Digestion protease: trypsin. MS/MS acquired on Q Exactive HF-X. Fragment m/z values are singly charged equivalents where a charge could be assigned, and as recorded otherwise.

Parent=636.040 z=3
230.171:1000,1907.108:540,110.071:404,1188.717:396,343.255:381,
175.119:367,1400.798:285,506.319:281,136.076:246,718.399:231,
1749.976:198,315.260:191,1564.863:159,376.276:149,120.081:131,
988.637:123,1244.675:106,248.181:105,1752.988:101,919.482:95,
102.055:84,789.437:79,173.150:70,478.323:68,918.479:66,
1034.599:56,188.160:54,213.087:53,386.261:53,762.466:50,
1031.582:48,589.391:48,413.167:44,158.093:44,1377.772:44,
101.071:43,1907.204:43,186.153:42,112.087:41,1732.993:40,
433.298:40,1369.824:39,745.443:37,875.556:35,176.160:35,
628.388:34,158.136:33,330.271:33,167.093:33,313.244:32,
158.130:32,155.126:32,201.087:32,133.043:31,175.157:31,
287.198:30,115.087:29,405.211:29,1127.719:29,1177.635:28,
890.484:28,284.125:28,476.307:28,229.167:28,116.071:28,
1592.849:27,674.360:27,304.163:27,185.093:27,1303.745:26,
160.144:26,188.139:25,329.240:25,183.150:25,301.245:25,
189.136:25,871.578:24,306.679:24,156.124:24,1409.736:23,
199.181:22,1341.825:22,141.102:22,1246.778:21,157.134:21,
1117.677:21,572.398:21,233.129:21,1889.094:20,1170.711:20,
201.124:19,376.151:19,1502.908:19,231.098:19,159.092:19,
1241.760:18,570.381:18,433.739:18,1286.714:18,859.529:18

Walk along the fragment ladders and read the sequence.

Precursor m/z 636.040, charge 3+, neutral mass 1905.098 Da.

y-ion ladder, read starting at the C-terminus, from H2O plus a proton (19.018):
y1 175.119: +156.101 = R
y2 304.163: +129.044 = E
y3 405.211: +101.048 = T
y4 762.466: +357.255 = K(+229.16)
y5 875.556: +113.090 = L/I
y6 988.637: +113.081 = L/I
y7 1117.677: +129.040 = E
y8 1188.717: +71.040 = A
y9 1303.745: +115.028 = D
y10 1400.798: +97.053 = P
From the final y ion to the full peptide (MH+): 505.31 = perhaps L/I + Y, after taking off the terminal +229.16 (order unknown)

The b series goes from the N-terminus, and its starting value is a proton (1.007):
b1 343.255: +342.248 = L/I with the terminal +229.16
b2 506.319: +163.064 = Y
b4 718.399: +212.080 = perhaps D + P (order unknown)
b5 789.437: +71.038 = A
b6 918.479: +129.042 = E

(+229.16)-LYPDAEIIK(+229.16)TER, calculated mass 1905.098 Da, is the peptide that was matched. The masses do not tell L from I, so that choice is not read from the ladders.

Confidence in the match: 0.99
Assigned peaks: tag ion (230.171) | y8 (1188.717) | b1 (343.255) | y1 (175.119) | y10 (1400.798) | b2 (506.319) | Y immonium (136.076) | b4 (718.399) | a1 (315.260) | y6 (988.637) | E immonium (102.055) | b5 (789.437) | a2 (478.323) | b6 (918.479) | y4 (762.466) | PDAE internal (413.167) | y1-NH3 (158.093) | R-NH3 immonium (112.087) | y4-NH3 (745.443) | y5 (875.556) | y3 (405.211) | a6 (890.484) | PDA internal (284.125) | y2 (304.163) | y9 (1303.745) | y7 (1117.677) | IK(+229.16)T internal (572.398) | y8-H2O (1170.711) | YPD internal (376.151) | y9-NH3 (1286.714)